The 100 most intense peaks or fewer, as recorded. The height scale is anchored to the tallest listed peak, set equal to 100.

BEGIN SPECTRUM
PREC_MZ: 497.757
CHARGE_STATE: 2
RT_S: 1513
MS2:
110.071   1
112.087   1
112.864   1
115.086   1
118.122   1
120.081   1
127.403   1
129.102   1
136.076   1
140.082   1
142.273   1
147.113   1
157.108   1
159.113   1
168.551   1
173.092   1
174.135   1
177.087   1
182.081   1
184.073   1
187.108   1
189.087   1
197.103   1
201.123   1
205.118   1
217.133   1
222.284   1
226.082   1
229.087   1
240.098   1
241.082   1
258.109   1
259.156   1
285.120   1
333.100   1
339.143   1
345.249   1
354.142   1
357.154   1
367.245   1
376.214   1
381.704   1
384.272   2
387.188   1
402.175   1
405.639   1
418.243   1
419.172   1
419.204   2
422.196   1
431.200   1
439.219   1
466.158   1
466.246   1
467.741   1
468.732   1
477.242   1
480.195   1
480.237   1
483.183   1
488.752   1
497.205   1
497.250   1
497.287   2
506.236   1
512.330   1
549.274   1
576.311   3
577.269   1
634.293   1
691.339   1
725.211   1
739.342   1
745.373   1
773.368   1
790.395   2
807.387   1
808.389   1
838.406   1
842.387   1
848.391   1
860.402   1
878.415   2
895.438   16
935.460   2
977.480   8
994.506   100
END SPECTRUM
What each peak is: 112.087 = R-NH3 immonium, 120.081 = F immonium, 187.108 = y2-H2O, 205.118 = y2, 387.188 = b7-NH3^2, 402.175 = b3-NH3, 418.243 = y4, 419.204 = b3, 439.219 = b8^2, 488.752 = p-H2O^2, 506.236 = b4, 576.311 = y6, 577.269 = b5, 634.293 = b6, 691.339 = y7, 773.368 = b7-NH3, 790.395 = b7, 838.406 = y8, 860.402 = b8-NH3, 994.506 = p
Rank 1: RFDSAGRSV (confidence 0.90)
Mods: none
Monoisotopic mass: 993.4992 Da
Explained intensity: 70%
Bond coverage: 8 of 8
From protein: Hyaluronidase-2 (HYAL2, Q12891)
Location: 88-96
Measured neutral mass: 993.499 Da
Order taken from the database: none

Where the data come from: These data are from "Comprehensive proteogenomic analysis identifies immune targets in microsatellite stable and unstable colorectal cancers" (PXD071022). Sample from Homo sapiens. The peptides went into the measurement without being digested by a protease. MS used: Orbitrap Ascend.